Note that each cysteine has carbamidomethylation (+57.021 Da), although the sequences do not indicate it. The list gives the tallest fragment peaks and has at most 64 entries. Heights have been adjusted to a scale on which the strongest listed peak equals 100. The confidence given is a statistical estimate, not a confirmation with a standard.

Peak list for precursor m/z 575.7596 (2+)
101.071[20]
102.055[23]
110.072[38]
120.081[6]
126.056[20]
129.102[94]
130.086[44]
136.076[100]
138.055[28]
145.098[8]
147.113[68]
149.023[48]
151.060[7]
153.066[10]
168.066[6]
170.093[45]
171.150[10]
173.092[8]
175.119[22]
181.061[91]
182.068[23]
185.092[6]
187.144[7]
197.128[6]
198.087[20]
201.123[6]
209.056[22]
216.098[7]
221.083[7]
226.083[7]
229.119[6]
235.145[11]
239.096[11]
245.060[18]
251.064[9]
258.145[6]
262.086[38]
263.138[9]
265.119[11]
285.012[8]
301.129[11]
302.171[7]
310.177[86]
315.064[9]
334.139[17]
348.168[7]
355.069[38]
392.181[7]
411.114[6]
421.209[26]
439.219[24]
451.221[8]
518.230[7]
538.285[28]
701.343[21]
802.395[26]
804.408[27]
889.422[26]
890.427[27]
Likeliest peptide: no peptide assigned

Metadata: Protease: trypsin. Acquisition details: instrument Q Exactive, fragmentation HCD.